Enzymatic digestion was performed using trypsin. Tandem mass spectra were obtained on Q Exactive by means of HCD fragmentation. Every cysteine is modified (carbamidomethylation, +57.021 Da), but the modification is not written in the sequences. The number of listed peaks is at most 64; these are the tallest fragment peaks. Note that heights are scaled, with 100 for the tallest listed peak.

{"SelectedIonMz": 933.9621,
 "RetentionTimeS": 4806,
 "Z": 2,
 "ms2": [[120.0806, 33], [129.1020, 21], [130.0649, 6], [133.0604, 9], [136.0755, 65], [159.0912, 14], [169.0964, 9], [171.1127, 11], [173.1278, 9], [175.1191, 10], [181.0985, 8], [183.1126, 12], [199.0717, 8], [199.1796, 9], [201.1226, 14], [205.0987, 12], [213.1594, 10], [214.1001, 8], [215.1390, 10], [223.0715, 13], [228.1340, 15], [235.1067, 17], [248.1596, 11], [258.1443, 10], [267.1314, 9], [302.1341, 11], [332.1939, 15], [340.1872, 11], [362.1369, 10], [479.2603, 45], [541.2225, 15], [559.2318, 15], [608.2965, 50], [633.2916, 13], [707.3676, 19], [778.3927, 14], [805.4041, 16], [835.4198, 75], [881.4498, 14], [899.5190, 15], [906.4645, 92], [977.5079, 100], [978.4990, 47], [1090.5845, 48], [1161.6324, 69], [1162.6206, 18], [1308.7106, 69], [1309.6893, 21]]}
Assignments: 120.0806 [immonium F] | 129.1020 [y1-H2O] | 171.1127 [int. AV] | 215.1390 [int. TL] | 228.1340 [int. GAV] | 258.1443 [y2-NH3] | 332.1939 [y3] | 479.2603 [y4] | 541.2225 [b6-H2O] | 559.2318 [b6] | 608.2965 [y5] | 707.3676 [y6] | 835.4198 [y8] | 906.4645 [y9] | 977.5079 [y10] | 1090.5845 [y11] | 1161.6324 [y12] | 1308.7106 [y13]
ID: GGDDTLFALAAGAVEFGQK (99%)
PTMs: none
Chemical formula: C83H127N21O28
Monoisotopic mass: 1865.9159 Da
Error: -3.4 ppm
Explained intensity: 62%
Precursor neutral mass: 1865.910 Da
Residues the ladder does not order: G1-L6, G12-A13, G17-K19